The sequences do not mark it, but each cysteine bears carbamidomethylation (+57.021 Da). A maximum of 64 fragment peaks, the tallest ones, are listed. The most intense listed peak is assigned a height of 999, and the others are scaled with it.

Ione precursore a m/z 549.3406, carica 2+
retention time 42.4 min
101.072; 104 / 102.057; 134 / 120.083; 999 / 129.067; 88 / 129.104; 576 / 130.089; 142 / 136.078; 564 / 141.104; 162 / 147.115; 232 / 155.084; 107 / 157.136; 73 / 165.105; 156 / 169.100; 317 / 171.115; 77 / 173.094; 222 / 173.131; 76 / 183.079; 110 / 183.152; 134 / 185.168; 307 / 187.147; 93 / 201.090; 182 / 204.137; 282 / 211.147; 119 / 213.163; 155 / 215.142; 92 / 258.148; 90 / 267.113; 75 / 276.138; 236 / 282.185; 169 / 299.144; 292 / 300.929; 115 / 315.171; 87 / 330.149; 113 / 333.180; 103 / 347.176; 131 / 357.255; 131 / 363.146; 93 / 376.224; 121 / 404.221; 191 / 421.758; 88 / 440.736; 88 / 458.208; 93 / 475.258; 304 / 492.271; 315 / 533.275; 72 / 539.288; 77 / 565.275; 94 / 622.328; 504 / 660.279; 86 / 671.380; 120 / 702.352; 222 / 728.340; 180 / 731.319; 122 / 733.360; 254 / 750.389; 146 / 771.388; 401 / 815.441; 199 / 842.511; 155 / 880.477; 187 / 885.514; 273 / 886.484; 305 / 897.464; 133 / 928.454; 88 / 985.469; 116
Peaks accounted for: y1-H2O 129.10, a2 185.17, y8 885.51, y1 147.12, b2 213.16, y1-NH3 130.09, imm. E 102.06, y3 357.26, y6 671.38, imm. Q 101.07
Peptide call: IVTIEGQPLK
Confidence: high
Calculated mass: 1096.6492 Da | Mass error: +15.9 ppm | Intensity explained: 18% | From protein: DNA-binding response regulator (BTBSAS_10264, A0A1D2K8N0) | Protein's organism: Brochothrix thermosphacta | Precursor neutral mass: 1096.667 Da
Likely interfering peptide: EAFQFAAEGK (2+), giving b2 201.09, y2 204.14, y3 333.18, y4 404.22, y5 475.26, y6 622.33, y7 750.39, y8 897.46

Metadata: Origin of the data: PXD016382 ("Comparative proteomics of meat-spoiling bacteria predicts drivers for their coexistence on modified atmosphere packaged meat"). The sample: material: bacterial cells; medium: meat simulation medium; time: exponential growth phase. The digestion used trypsin. Which instrument and fragmentation? Q Exactive HF-X and HCD.